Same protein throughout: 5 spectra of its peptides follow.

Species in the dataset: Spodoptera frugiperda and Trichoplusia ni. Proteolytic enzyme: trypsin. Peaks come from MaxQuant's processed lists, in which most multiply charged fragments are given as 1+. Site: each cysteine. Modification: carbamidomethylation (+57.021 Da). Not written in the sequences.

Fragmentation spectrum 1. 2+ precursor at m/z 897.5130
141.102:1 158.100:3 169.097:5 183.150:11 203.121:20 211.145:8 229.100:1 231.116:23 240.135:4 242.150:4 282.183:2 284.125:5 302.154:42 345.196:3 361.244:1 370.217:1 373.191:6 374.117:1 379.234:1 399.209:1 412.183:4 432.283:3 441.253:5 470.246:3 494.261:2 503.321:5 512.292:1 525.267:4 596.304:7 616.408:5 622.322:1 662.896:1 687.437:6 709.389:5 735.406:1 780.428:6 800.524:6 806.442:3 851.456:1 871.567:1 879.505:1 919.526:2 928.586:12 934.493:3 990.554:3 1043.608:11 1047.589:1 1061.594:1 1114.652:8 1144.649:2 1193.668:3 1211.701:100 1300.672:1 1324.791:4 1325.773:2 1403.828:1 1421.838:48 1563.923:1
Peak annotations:
- 361.24: y3
- 432.28: y4
- 503.32: y5
- 616.41: y6
- 687.44: y7
- 800.52: y8
- 871.57: y9
- 928.59: y10
- 1043.61: y11
- 1114.65: y12
- 1211.70: y13
- 1324.79: y14
- 662.90: y14 2+
- 1421.84: y15
- 1563.92: y17
- 231.12: b2
- 302.15: b3
- 373.19: b4
- 470.25: b5
- 1403.83: y15-H2O
- 203.12: a2
- 345.20: a4
- 141.10: internal AP-CO
- 169.10: internal AP
- 183.15: internal PL-CO
- 211.15: internal PL
- 240.14: internal AAP
- 242.15: internal VAA
- 282.18: internal APL
- 284.13: internal PAD
- 379.23: internal APLP
- 412.18: internal PADGA
- 494.26: internal PLPAD
- 525.27: internal PADGAL
Proposed peptides:
- MVAAPLPADGALALAATLK - 0.99

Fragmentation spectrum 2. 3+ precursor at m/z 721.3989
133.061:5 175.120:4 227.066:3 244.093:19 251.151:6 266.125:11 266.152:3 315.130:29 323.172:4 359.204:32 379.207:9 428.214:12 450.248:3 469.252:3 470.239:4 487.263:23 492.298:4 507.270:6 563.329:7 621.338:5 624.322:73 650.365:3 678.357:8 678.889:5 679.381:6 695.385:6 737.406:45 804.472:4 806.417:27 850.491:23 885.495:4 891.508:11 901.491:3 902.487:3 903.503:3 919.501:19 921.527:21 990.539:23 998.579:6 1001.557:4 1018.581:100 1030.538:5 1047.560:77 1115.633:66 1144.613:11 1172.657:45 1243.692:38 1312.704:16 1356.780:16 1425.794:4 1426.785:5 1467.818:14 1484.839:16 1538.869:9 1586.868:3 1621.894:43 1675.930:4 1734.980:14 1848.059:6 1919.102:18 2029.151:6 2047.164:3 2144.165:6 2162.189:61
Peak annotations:
- 175.12: y1
- 359.20: y3
- 487.26: y4
- 624.32: y5
- 737.41: y6
- 850.49: y7
- 921.53: y8
- 1018.58: y9
- 1115.63: y10
- 1172.66: y11
- 1243.69: y12
- 1356.78: y13
- 678.89: y13 2+
- 1484.84: y14
- 1621.89: y15
- 1734.98: y16
- 1848.06: y17
- 1919.10: y18
- 2047.16: y19
- 244.09: b2
- 315.13: b3
- 428.21: b4
- 678.36: b6
- 806.42: b7
- 919.50: b8
- 990.54: b9
- 1047.56: b10
- 1144.61: b11
- 621.34: b12 2+
- 1312.70: b13
- 1425.79: b14
- 1538.87: b15
- 1675.93: b16
- 469.25: y4-H2O
- 470.24: y4-NH3
- 1001.56: y9-NH3
- 1467.82: y14-NH3
- 2029.15: y19-H2O
- 227.07: b2-NH3
- 901.49: b8-H2O
- 1030.54: b10-NH3
- 650.37: a6
- 891.51: a8
- 2162.19: parent
- 251.15: internal LH
- 266.13: internal HQ
- 266.15: internal PPA
- 323.17: internal AGPP
- 379.21: internal LHQ
- 450.25: internal HQLA
- 902.49: b8-H2O 13C
- 1426.79: b14 13C
Proposed peptides:
- DQALLHQLAGPPALLHQPSR - 0.99

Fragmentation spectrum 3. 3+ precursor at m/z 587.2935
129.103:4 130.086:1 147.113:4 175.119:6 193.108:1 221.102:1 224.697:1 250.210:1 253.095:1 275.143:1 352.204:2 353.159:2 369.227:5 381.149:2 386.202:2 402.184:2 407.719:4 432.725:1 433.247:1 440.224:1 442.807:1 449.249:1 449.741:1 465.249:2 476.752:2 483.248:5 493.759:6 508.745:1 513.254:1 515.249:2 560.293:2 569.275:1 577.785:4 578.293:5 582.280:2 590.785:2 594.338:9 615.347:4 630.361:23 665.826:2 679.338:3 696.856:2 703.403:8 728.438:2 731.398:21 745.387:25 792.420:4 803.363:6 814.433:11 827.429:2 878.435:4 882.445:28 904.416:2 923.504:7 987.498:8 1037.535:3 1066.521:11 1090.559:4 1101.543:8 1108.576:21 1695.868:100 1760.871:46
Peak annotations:
- 175.12: y1
- 630.36: y6
- 745.39: y7
- 882.45: y8
- 515.25: y9 2+
- 369.23: b3
- 594.34: b5
- 731.40: b6
- 878.44: b7
- 386.20: y3-NH3
- 432.73: y8-H2O 2+
- 483.25: y9-CH4SO 2+
- 352.20: b3-NH3
- 449.25: b4-NH3
- 814.43: b7-CH4SO
- 1066.52: b9-CH4SO
- 703.40: a6
Proposed peptides:
- [+42.0106]-AVRPQHM[+15.9949]HDGGIVER - 0.99

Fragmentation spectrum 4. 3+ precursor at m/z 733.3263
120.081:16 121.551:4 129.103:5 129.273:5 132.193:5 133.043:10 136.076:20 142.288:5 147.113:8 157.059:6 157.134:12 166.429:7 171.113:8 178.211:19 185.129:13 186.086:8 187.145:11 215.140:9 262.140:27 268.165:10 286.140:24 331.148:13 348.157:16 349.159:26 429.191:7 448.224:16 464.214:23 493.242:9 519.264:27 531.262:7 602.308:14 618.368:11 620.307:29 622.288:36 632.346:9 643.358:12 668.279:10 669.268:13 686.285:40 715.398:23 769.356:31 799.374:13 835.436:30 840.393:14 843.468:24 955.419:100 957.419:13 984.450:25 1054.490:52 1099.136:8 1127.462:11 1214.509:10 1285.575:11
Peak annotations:
- 147.11: y1
- 262.14: y2
- 464.21: y4
- 622.29: y6
- 769.36: y7
- 840.39: y8
- 955.42: y9
- 1054.49: y10
- 1214.51: y11
- 429.19: b3
- 686.29: b5
- 799.37: b6
- 984.45: b8
- 129.10: y1-H2O
- 668.28: b5-H2O
- 669.27: b5-NH3
- 1127.46: b9-NH3
- 186.09: internal NA
- 286.14: internal VDA
- 120.08: immonium F
- 133.04: immonium C(cam)
- 136.08: immonium Y
Proposed peptides:
- QHYEQLNACVDAFSAAMDK - 0.99

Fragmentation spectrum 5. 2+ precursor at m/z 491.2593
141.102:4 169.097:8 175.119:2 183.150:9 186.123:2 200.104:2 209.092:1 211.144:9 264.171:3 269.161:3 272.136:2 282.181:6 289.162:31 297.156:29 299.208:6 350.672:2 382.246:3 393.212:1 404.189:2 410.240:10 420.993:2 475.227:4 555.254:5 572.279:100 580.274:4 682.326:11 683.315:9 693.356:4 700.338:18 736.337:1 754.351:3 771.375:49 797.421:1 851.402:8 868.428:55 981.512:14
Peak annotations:
- 175.12: y1
- 289.16: y2
- 404.19: y3
- 475.23: y4
- 572.28: y5
- 700.34: y6
- 350.67: y6 2+
- 771.38: y7
- 868.43: y8
- 211.14: b2
- 282.18: b3
- 410.24: b4
- 693.36: b7
- 272.14: y2-NH3
- 555.25: y5-NH3
- 682.33: y6-H2O
- 683.32: y6-NH3
- 754.35: y7-NH3
- 851.40: y8-NH3
- 264.17: b3-H2O
- 393.21: b4-NH3
- 183.15: a2
- 382.25: a4
- 981.51: parent
- 141.10: internal PA-CO
- 169.10: internal PA
- 200.10: internal AQ
- 297.16: internal PAQ
- 580.27: internal PAQPAD
Proposed peptides:
- LPAQPADNR - 0.99

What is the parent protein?
N-terminal acetyltransferase B complex subunit MDM20 homolog (LOC113502879, A0A7E5WIA1, Trichoplusia ni).

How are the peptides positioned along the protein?
AVRPQHMHDGGIVER (2-16), MVAAPLPADGALALAATLK (409-427), DQALLHQLAGPPALLHQPSR (600-619), LPAQPADNR (620-628), QHYEQLNACVDAFSAAMDK (685-703).

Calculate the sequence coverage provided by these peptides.
Coverage 9% (82/919 residues).